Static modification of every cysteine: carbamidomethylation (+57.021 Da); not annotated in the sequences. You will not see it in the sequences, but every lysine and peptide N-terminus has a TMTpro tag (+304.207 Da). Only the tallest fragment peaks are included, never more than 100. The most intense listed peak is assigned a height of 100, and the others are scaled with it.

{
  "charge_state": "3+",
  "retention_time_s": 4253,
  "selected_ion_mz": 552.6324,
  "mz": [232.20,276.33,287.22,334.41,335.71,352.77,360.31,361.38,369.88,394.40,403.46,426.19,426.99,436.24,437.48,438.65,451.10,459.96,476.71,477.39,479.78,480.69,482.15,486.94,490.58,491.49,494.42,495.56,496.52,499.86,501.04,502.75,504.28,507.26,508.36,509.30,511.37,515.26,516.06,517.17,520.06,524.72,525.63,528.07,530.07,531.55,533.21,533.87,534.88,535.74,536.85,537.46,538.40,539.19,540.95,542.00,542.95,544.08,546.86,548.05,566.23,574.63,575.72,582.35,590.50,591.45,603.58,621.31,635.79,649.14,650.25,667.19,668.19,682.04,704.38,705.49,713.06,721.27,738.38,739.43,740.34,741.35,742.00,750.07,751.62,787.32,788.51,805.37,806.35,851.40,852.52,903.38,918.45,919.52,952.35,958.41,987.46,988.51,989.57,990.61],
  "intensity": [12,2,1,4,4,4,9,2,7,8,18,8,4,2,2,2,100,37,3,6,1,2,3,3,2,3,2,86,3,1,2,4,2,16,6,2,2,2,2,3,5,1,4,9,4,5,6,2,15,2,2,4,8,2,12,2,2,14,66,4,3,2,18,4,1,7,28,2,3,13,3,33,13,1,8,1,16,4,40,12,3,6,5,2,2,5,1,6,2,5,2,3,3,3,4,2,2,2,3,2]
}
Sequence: NTALTLACFQGR [high]
Monoisotopic mass: 1654.8786 Da
Precursor error: -1.9 ppm
Bonds covered: 7 of 11
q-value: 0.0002
Precursor neutral mass: 1654.875 Da
Peak labels:
b6-18^2 451.10
b7^2 495.56
p-18^3 546.86
y6 738.38
b6^2 459.96
y5 667.19
b5^2 403.46
b8^2 575.72
y4 507.26
b10^2 713.06
y5 isotope 668.19
b9^2 649.14
y6 isotope 739.43
y2 232.20
y3 360.31
y7^2 426.19
b3 591.45
b5 805.37
y4 isotope 508.36
y7 851.40
b7 989.57
b7 isotope 990.61
b5 isotope 806.35
y3 isotope 361.38
y7 isotope 852.52

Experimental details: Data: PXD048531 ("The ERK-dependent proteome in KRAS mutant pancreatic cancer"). Taxon: Homo sapiens. Experimental condition: material: cultured cells; health: pancreatic ductal adenocarcinoma (KRAS mutant); extract: total peptides (global proteome); multiplexed conditions: SCH772984 1 uM vs vehicle (DMSO), 1 h and 24 h; fraction: 16. Enzymatic digestion was performed using trypsin. The fragmentation method was CID, and the measurements were made on Orbitrap Fusion Lumos. The fragment scans are low resolution (about ±0.5 m/z).